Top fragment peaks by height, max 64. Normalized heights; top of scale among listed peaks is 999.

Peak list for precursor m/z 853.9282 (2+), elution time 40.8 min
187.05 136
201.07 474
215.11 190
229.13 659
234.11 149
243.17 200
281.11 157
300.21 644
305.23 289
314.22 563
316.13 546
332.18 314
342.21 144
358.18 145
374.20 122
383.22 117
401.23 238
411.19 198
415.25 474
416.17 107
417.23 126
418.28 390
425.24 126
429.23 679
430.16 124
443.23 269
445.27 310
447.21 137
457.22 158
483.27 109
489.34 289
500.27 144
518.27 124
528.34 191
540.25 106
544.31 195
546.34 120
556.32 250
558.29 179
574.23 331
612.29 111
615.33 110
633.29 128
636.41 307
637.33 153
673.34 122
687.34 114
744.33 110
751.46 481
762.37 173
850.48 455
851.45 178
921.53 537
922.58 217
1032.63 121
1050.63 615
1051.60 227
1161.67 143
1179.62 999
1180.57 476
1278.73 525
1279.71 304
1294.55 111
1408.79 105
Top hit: IDAEVEEAVDFALASK
Match probability: 0.99
Competing matches: n/a
Elemental formula: C75H119N17O28
Calculated mass: 1705.8410 Da
Precursor mass error: +0.5 ppm
Explained intensity: 58%
Bond coverage: 13 of 15
Neutral mass: 1705.842 Da
Peak annotations:
187.05 136 unassigned
201.07 474 a2+
215.11 190 unassigned
229.13 659 b2+
234.11 149 y2+
243.17 200 unassigned
281.11 157 unassigned
300.21 644 b3+
305.23 289 y3+
314.22 563 unassigned
316.13 546 unassigned
332.18 314 unassigned
342.21 144 unassigned
358.18 145 unassigned
374.20 122 unassigned
383.22 117 unassigned
401.23 238 a4+ or y4-NH3+
411.19 198 b4-H2O+
415.25 474 unassigned
416.17 107 unassigned
417.23 126 unassigned
418.28 390 y4+
425.24 126 unassigned
429.23 679 b4+
430.16 124 b4+ M+1
443.23 269 unassigned
445.27 310 unassigned
447.21 137 unassigned
457.22 158 unassigned
483.27 109 unassigned
489.34 289 y5+
500.27 144 a5+
518.27 124 unassigned
528.34 191 b5+
540.25 106 unassigned
544.31 195 unassigned
546.34 120 unassigned
556.32 250 unassigned
558.29 179 unassigned
574.23 331 unassigned
612.29 111 unassigned
615.33 110 unassigned
633.29 128 unassigned
636.41 307 y6+
637.33 153 y6+ M+1
673.34 122 unassigned
687.34 114 unassigned
744.33 110 unassigned
751.46 481 y7+
762.37 173 unassigned
850.48 455 y8+
851.45 178 y8+ M+1
921.53 537 y9+
922.58 217 y9+ M+1
1032.63 121 unassigned
1050.63 615 y10+
1051.60 227 y10+ M+1
1161.67 143 unassigned
1179.62 999 y11+
1180.57 476 y11+ M+1
1278.73 525 y12+
1279.71 304 y12+ M+1
1294.55 111 unassigned
1408.79 105 unassigned

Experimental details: An anaerobic enrichment culture dominated by Acetobacterium wieringae (with a minor Comamonas sp.) was grown on H2/bicarbonate with or without isoprene to find proteins involved in isoprene reduction to methylbutene. Label-free comparative metaproteomics of replicate cultures from both conditions was combined with metagenome-assembled genomes. Experimental condition: organism: enrichment culture (Acetobacterium wieringae and Comamonas sp.); material: cells; medium: H2/bicarbonate minimal medium; treatment: isoprene; time: 10 days. Protease: trypsin. Setup: Orbitrap Fusion Lumos, HCD. Expect fragment mass errors of up to 0.5 m/z.